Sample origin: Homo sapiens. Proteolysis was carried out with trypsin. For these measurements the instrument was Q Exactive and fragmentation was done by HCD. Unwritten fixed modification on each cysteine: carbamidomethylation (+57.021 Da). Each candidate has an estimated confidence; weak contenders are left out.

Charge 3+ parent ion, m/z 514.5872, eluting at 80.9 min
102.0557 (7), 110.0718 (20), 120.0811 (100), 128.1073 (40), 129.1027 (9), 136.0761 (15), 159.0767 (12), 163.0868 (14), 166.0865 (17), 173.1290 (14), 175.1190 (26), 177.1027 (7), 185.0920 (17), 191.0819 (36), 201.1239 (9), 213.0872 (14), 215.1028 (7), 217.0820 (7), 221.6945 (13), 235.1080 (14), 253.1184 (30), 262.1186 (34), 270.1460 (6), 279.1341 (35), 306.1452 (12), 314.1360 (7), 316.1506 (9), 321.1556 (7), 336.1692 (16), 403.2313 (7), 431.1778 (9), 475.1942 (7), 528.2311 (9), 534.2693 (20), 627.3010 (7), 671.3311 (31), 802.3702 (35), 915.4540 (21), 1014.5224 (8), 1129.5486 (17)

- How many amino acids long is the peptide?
  A total of 13 residues.

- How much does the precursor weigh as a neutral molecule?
  Mass (neutral) 1540.740 Da, computed as (m/z − 1.00728) × 3.

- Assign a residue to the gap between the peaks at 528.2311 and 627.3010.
  The gap amounts to 99.0699; the matching residue is valine (V) at residue mass 99.0684.

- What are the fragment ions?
  imm(H) at 110.07, y1 at 175.12, a2 at 185.09, b2 at 213.09, b3 at 314.14, internal DTV at 316.15, y5^2 at 336.17, y3 at 403.23, internal DTVD at 431.18, b5 at 528.23, y4 at 534.27, b6 at 627.30, y5 at 671.33, y6 at 802.37, y7 at 915.45, y8 at 1014.52, y9 at 1129.55

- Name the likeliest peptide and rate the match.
    PDTVDVIMHMLDR | 99%